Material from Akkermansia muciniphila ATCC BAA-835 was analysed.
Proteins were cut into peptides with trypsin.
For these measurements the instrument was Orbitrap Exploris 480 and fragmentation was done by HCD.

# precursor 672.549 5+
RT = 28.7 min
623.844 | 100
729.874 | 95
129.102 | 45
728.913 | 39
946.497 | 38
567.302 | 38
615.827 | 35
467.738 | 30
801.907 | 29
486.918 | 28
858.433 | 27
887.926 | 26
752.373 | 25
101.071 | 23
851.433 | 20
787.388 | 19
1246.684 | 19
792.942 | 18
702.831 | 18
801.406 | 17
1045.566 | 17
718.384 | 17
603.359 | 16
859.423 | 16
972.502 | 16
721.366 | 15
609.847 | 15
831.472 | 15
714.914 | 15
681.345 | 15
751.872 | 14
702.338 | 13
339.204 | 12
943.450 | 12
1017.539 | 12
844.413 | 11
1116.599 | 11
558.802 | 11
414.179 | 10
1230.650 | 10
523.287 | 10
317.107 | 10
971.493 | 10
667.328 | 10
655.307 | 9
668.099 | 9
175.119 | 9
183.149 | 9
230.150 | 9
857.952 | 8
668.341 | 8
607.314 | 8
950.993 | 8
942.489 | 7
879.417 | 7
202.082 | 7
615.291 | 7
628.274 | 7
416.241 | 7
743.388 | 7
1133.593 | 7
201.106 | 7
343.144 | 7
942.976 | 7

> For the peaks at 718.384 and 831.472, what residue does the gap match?
The gap amounts to 113.088; the matching residue is leucine or isoleucine (L/I) at residue mass 113.084.

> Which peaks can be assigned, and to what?
immonium Q (101.071); y1 (175.119); internal SN (202.082); b2 (230.150); internal SND (317.107); internal PLQ (339.204); internal PMN (343.144); internal PMNA (414.179); y7^2 (416.241); y13^3 (486.918); y9^2 (523.287); y10^2 (558.802); b9^2 (567.302); y5 (603.359); b5 (607.314); y11^2 (615.827); b10^2 (623.844); internal PMNAVD (628.274); internal PLQSND (655.307); y12^2 (681.345); y6 (718.384); y13-NH3^2 (721.366); b12^2 (728.913); y13^2 (729.874); y14^2 (787.388); b13^2 (792.942); y7 (831.472); y15^2 (844.413); y16-NH3^2 (879.417); y16^2 (887.926); b16-NH3^2 (942.489); y8 (946.497); b16^2 (950.993); y9 (1045.566); y10 (1116.599); b9 (1133.593); y11 (1230.650); b10 (1246.684)

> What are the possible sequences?
TKDYVIRQELPLQSNDPMNAVDLDTAQKR
Chance of being right: 0.99

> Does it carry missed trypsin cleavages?
3, located after K2, R7 and K28.

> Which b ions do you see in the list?
b2, b5, b9, b10, b12, b13 and b16.